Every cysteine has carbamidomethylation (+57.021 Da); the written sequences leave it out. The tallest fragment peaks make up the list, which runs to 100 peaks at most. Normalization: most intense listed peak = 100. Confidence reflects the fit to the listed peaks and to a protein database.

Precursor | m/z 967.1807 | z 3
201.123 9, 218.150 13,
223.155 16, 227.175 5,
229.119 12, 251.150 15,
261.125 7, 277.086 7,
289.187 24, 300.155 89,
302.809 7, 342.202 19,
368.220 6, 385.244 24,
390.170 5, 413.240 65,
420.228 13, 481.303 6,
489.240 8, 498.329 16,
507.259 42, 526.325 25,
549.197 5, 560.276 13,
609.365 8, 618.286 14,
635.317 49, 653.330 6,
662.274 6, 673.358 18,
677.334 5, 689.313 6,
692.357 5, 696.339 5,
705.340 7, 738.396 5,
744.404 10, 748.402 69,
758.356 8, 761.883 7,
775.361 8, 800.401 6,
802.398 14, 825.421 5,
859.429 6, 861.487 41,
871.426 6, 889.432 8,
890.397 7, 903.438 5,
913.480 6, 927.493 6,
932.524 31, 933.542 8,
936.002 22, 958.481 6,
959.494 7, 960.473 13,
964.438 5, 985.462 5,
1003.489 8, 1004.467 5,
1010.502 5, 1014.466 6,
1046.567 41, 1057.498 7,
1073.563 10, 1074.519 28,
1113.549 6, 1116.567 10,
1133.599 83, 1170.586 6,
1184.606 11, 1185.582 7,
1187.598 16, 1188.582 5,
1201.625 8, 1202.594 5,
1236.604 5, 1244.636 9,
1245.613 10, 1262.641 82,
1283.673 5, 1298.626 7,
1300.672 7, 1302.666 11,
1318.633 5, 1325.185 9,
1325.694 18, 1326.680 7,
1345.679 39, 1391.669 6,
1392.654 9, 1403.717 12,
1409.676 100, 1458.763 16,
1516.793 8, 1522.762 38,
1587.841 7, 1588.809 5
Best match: HISDTVFLEAAKALTTQLTDAELAQGR, confident
Share of listed intensity explained: 16%; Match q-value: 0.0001; Source protein: NAD-dependent malic enzyme, mitochondrial (Me2, Q99KE1); Location: 485-511; Protein's organism: Mus musculus
Fragment assignments: 635.32 -> b6-H2O, 1325.69 -> b25-H2O²⁺, 673.36 -> y6, 223.16 -> a2, 251.15 -> b2, 960.47 -> y9, 1403.72 -> y13, 1302.67 -> y12, 1184.61 -> b11, 1073.56 -> y10, 744.40 -> y7, 1325.19 -> y25²⁺, 1201.63 -> y11, 1516.79 -> y14, 1587.84 -> y15, 800.40 -> b7, 1113.55 -> b10, 653.33 -> b6, 859.43 -> y8, 913.48 -> b8, 692.36 -> b13²⁺

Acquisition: Sample species: Mus musculus. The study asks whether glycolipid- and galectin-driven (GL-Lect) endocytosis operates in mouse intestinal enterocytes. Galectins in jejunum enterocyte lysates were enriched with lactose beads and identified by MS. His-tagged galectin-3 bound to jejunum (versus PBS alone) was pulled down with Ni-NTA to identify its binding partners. Experimental condition: strain: C57BL/6; material: jejunum enterocytes. The digest was prepared with trypsin. The technique used to fragment the peptides was HCD.